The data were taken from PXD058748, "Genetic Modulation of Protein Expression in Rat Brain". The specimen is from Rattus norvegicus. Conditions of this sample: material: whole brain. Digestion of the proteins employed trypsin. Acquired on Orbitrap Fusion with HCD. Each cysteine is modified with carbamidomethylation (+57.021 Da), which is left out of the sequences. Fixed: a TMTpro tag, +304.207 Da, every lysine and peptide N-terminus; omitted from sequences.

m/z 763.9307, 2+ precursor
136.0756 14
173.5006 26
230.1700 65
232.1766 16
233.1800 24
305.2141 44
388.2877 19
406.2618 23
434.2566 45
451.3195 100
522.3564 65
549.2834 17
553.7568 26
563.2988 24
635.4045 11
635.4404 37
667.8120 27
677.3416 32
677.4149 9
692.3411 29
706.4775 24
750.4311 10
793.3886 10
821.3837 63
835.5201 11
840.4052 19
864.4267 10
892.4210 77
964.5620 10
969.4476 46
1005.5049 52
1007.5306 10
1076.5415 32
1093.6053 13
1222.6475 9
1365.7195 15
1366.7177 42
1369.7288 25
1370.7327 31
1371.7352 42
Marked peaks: [(451.3195, "y1 +K"), (522.3564, "y2 +A"), (635.4404, "y3 +L"), (706.4775, "y4 +A"), (835.5201, "y5 +E"), (964.5620, "y6 +E"), (1093.6053, "y7 +E"), (434.2566, "b1 +E"), (563.2988, "b2 +E"), (692.3411, "b3 +E"), (821.3837, "b4 +E"), (892.4210, "b5 +A"), (1005.5049, "b6 +L"), (1076.5415, "b7 +A"), (406.2618, "a1"), (793.3886, "a4"), (864.4267, "a5"), (305.2141, "cleaved tag")]
What it could be:
1. EEEEALAK: confident
Modifications: only the fixed ones
Precursor mass error: -1.1 ppm
Share of listed intensity explained: 56%
Bond coverage: 7 of 7
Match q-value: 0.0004
Source protein: Amyloid beta A4 precursor protein-binding family B member 1-interacting protein (Apbb1ip, A0ABK0L790)
Position in protein: 164-171
Organism: Rattus norvegicus
Observed mass: 1525.847 Da
Residues the ladder does not order: none